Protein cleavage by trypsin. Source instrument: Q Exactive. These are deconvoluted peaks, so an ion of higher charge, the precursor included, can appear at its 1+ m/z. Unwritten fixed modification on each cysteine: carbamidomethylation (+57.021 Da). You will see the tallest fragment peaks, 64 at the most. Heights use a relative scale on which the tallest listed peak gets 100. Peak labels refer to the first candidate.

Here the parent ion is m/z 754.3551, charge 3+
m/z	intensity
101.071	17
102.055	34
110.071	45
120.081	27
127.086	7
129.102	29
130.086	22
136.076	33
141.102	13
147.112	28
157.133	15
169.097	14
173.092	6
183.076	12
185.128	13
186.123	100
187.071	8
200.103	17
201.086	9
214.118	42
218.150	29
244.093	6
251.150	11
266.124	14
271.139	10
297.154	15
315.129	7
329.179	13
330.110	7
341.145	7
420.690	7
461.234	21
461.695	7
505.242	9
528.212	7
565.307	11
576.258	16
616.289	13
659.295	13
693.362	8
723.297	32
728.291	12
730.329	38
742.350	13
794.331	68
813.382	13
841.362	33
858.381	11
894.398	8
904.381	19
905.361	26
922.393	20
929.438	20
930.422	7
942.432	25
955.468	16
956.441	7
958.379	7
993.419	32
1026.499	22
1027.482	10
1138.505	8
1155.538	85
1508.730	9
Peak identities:
y1: 147.112
y2: 218.150
y4: 461.234
y5: 576.258
y6: 723.297
y7: 794.331
y8: 922.393
y8++: 461.695
y9: 993.419
b2: 214.118
b5: 565.307
b6: 693.362
b8: 955.468
b9: 1026.499
b10: 1155.538
y1-H2O: 129.102
y1-NH3: 130.086
y3-H2O: 329.179
y6-CH4SO: 659.295
y7-CH4SO: 730.329
y8-H2O: 904.381
y8-NH3: 905.361
b3-H2O: 297.154
b9-NH3++: 505.242
b10-NH3: 1138.505
a2: 186.123
int LA-CO: 157.133
int AE-CO: 173.092
int AE-H2O: 183.076
int LA: 185.128
int DA: 187.071
int AQ: 200.103
int AE: 201.086
int NE: 244.093
int IH: 251.150
int HQ: 266.124
int AQA: 271.139
int NEA: 315.129
imm(Q): 101.071
imm(E): 102.055
imm(H): 110.071
imm(F): 120.081
Call: NVTIHQFDAELAQAM(ox)DNEAK
How sure: 0.99
Molecular formula: C95H149N27O35S | Explained intensity: 78% | Bonds covered: 14 of 19 | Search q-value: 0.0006 | Measured neutral mass: 2260.043 Da | Order not fixed by the main ion series: N1-V2, T3-H5, F7-D8, N17-E18